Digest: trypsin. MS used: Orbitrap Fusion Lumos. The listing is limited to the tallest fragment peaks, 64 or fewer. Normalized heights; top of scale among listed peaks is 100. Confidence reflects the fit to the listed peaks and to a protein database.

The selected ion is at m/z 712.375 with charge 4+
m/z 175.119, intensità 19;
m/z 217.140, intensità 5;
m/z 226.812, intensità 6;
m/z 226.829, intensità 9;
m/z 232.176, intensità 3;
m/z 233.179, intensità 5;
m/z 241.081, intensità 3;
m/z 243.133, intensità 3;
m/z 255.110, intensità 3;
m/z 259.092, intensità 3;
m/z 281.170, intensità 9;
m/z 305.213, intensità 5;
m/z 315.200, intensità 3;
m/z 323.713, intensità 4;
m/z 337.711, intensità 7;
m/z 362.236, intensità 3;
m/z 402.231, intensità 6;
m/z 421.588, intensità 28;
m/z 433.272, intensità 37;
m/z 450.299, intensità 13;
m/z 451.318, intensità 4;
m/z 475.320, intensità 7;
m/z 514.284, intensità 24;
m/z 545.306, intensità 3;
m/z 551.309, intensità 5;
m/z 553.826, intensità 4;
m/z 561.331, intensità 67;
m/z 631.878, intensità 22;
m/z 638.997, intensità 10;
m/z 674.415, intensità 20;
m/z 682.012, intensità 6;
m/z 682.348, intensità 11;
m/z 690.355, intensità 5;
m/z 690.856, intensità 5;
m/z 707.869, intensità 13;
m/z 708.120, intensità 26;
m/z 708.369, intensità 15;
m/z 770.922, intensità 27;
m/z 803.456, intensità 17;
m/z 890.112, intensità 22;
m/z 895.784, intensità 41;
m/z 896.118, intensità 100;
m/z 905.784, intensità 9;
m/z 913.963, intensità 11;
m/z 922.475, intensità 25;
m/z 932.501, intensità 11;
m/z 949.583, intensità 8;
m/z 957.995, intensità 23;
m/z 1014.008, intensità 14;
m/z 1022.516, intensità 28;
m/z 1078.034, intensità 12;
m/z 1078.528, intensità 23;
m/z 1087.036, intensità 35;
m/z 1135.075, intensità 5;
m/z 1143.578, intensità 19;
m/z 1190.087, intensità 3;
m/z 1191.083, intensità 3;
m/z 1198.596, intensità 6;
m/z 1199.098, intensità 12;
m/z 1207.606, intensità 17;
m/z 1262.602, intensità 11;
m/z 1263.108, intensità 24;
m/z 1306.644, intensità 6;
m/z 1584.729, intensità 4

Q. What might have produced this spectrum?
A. (tmtpro)-QQIEEATSDYDREK(tmtpro)LQER
Probability correct: 99%

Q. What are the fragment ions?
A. 175.119 [y1], 545.306 [y4], 553.826 [y6^2+], 631.878 [y7^2+], 421.588 [y7^3+], 770.922 [y9^2+], 514.284 [y9^3+], 922.475 [y12^2+], 957.995 [y13^2+], 638.997 [y13^3+], 1022.516 [y14^2+], 682.012 [y14^3+], 1087.036 [y15^2+], 1143.578 [y16^2+], 1207.606 [y17^2+], 433.272 [b1], 561.331 [b2], 674.415 [b3], 803.456 [b4], 932.501 [b5], 1306.644 [b9], 1584.729 [b11], 913.963 [y12-17^2+], 1014.008 [y14-17^2+], 1078.034 [y15-18^2+], 1078.528 [y15-17^2+], 1198.596 [y17-18^2+], 1199.098 [y17-17^2+], 707.869 [precursor-18^4+], 708.120 [precursor-17^4+], 241.081 [int(EE-18)], 243.133 [int(IE)], 259.092 [int(EE)], 305.213 [cleaved tag], 682.348 [y14^3+ M+1], 708.369 [precursor-17^4+ M+1]

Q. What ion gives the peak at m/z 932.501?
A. m/z 932.501 is assigned as b5, that is, the first 5 residues (QQIEE), charge 1+.

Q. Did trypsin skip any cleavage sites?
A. Count: 2. Location: after R12 and K14.

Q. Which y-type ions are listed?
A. y1, y4, y6, y7, y9, y12, y13, y14, y15, y16 and y17.